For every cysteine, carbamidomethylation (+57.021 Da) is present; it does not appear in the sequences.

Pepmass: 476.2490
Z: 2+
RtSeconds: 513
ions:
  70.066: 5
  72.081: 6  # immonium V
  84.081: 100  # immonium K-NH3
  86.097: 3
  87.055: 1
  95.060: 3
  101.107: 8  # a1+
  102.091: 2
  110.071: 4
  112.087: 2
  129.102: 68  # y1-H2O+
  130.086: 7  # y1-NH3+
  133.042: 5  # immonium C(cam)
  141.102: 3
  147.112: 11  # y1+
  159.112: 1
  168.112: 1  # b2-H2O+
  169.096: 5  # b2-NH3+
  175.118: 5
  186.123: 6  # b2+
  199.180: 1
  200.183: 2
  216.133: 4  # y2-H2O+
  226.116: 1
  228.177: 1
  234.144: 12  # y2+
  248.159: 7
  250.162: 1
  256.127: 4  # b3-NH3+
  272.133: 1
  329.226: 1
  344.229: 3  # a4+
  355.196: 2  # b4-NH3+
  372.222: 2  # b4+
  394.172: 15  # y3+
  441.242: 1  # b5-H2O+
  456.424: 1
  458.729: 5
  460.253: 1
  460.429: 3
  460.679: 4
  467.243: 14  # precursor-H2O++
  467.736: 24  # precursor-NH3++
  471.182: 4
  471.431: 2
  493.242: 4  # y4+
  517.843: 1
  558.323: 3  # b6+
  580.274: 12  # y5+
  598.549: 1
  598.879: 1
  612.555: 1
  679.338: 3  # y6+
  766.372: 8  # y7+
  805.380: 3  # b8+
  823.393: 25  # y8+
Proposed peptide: KGSVSVCSK, probability 99%
Mods: only the fixed ones
Chemical formula: C38H70N12O14S
Explained intensity: 83%
Backbone bonds with an ion: 8 of 8
From protein: Coilin (COIL, P38432)
Order not shown by the fragments: none

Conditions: Sample from Homo sapiens. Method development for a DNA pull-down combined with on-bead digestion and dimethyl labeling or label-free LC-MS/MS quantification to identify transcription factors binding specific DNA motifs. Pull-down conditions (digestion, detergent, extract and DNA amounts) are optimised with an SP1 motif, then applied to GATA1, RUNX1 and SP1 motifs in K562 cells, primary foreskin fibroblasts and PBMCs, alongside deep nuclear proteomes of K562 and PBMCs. Experimental condition: strain: K562; treatment: none (nuclear proteome); extract: nuclear extract, FASP digest; method: label-free, SAX fractionation; fraction: SAX pH 11. Digestion protease: trypsin. Fragment ions were generated by HCD.